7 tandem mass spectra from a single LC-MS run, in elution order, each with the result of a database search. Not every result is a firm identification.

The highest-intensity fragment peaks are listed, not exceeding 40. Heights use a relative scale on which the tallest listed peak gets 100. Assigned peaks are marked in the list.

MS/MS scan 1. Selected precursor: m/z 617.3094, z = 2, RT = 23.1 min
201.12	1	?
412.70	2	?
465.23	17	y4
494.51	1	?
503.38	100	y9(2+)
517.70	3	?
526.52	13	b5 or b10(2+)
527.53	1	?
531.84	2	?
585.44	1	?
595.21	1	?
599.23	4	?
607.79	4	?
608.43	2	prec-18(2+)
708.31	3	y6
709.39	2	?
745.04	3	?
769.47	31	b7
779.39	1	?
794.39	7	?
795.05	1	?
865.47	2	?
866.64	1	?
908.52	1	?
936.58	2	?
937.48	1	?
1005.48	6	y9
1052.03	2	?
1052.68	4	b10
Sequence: DIPEASRPSVY (0.99)
Mods: none | Order not shown by the fragments: D1-I2, P3-A5, S6-R7, P8-V10

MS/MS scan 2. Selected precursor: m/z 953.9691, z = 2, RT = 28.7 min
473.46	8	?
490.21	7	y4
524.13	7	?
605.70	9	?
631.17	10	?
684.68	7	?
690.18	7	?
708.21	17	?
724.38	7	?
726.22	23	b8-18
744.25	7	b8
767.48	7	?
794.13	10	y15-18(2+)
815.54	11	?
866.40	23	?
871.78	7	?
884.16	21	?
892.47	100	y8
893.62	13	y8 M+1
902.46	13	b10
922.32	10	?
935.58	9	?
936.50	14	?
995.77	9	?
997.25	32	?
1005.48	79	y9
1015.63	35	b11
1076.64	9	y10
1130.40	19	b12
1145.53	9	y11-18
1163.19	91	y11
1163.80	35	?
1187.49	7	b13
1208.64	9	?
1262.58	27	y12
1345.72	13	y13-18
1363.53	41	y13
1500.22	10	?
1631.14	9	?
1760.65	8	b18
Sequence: ASGSQLTVSALN[+0.9840]GDDTLEK (0.98)
Mods: deamidation on N12 | Order not shown by the fragments: A1-L6, T16-E18

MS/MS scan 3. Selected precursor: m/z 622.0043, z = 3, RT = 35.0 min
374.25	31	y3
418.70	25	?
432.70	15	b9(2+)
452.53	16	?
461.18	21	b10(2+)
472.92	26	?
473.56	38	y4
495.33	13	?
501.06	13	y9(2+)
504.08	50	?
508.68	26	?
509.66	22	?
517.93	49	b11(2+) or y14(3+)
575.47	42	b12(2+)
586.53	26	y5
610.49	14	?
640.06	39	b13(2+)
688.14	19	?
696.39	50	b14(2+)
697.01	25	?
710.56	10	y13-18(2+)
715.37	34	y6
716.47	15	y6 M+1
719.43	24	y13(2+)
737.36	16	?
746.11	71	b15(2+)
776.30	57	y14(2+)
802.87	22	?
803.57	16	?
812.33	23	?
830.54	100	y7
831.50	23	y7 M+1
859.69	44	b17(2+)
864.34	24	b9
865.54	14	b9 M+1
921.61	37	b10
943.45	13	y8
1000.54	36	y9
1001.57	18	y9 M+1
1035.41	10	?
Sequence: AGNAISHNVGIDELVNIK (0.99)
Mods: none | Order not shown by the fragments: A1-A4, S6-V9, N16-I17

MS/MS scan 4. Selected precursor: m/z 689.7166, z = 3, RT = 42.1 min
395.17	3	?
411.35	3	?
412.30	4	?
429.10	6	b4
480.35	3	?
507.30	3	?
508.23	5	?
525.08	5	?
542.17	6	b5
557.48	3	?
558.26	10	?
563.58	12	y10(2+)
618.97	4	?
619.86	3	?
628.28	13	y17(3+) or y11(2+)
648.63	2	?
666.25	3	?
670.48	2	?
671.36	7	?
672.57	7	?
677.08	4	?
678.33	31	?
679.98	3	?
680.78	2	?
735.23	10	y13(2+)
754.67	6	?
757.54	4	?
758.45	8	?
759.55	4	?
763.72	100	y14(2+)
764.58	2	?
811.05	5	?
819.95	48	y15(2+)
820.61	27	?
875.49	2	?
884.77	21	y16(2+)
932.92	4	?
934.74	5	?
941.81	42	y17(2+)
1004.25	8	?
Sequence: ANNEIGTIEPIKEIGEIVK (0.90)
Mods: none | Order not shown by the fragments: A1-N2, T7-E9, P10-K19

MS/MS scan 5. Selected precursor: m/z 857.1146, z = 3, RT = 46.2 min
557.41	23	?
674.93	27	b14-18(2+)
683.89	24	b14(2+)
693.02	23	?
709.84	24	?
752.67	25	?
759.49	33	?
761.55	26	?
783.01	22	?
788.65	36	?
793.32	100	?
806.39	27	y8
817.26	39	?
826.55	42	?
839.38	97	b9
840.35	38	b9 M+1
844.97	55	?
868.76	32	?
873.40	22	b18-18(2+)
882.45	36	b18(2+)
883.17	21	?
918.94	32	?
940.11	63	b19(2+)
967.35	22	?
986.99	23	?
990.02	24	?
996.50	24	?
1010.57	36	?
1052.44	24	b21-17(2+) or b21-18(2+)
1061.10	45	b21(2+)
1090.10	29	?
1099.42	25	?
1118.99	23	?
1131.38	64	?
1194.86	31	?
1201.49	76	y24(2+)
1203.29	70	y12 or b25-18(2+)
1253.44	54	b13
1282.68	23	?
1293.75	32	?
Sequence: PATKPLSGSDAVEIGNLLDEIGTGSK (0.85)
Mods: none | Order not shown by the fragments: P1-A2, T3-S9, D10-E13, G15-L18, E20-I21, G22-K26

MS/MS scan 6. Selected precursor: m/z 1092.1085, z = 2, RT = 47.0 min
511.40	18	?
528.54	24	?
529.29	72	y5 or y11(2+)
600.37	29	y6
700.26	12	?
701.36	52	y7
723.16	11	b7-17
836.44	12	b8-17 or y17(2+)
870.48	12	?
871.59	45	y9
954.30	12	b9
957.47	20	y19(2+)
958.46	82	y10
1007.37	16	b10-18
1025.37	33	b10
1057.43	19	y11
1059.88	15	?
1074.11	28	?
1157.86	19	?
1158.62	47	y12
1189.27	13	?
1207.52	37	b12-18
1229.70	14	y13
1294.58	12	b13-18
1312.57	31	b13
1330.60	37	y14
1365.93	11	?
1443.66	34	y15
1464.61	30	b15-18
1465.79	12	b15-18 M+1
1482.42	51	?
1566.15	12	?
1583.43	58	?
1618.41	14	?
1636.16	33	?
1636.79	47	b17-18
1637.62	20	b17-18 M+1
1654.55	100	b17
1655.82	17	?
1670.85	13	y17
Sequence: AVVNENIITATVSGITAPN[+0.9840]GIK (0.90)
Mods: deamidation on N19 | Order not shown by the fragments: A1-V3, N4-E5, N6-I7, G14-I15, P18-K22

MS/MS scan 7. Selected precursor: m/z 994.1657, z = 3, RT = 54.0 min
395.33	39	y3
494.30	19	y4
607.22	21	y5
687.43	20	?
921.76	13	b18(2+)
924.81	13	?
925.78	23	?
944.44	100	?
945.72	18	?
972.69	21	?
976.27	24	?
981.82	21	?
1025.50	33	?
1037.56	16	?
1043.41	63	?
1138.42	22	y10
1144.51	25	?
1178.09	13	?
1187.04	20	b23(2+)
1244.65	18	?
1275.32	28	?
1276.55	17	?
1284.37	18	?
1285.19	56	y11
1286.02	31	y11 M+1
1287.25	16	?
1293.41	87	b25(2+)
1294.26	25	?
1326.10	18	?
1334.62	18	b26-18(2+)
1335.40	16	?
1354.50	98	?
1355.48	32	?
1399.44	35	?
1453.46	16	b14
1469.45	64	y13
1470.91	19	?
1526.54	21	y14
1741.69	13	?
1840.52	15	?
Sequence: TKELGPEAVINSTIGALM[+15.9949]DDDGELVTFK as its M+1 isotope (0.65); or TKELGPEAVIN[+0.9840]STIGALM[+15.9949]DDDGELVTFK (0.20)

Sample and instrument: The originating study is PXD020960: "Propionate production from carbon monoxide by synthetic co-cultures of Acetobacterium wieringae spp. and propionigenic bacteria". Species in the dataset: Acetobacterium wieringae and Anaerotignum neopropionicum DSM 3847. The sample: strain: Acetobacterium wieringae strain JM + Anaerotignum neopropionicum DSM 3847; material: cell pellet; treatment: carbon monoxide with 20 mM acetate; medium: basal medium with 1 mM formate, 0.1 g/L yeast extract, 20 mM acetate, CO/N2/CO2 (50:30:20) headspace; time: day 15; extract: SDS lysate, in-gel trypsin digest; fraction: gel slice 2. The digest was prepared with trypsin. Setup: LTQ Orbitrap, CID. Low-resolution MS/MS; allow 0.5 m/z on fragment masses.